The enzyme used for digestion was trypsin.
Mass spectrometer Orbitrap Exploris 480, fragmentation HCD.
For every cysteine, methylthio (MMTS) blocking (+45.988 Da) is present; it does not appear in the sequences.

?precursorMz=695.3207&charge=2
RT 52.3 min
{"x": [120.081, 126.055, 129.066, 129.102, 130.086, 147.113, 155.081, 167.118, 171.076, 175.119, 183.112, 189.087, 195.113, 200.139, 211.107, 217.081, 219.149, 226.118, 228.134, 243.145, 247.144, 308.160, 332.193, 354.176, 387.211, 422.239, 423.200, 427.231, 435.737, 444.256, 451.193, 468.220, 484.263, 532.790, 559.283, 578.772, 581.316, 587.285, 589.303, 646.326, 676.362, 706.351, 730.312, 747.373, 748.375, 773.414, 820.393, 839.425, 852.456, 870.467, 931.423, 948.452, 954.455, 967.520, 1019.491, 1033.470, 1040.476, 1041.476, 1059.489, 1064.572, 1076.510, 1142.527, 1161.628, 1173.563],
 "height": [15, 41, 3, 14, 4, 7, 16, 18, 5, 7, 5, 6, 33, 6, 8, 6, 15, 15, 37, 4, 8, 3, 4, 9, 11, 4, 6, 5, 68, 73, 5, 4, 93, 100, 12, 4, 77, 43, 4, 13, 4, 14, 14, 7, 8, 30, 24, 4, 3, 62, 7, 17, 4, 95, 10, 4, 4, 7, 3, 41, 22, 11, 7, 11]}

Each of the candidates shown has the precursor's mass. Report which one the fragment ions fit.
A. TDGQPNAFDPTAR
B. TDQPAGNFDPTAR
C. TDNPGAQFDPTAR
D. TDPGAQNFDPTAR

D, which is TDPGAQNFDPTAR.

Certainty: 99%
Fragment ions:
444.256 y4
587.285 y11^2
820.393 y7
1076.510 y10
948.452 y8
226.118 int. PGA
120.081 imm. F
706.351 y6
559.283 y5
1173.563 y11
1019.491 y9
354.176 int. PGAQ
175.119 y1
931.423 y8-17
217.081 b2
189.087 a2
427.231 y4-17
578.772 y11-17^2
468.220 int. PGAQN
1059.489 y10-17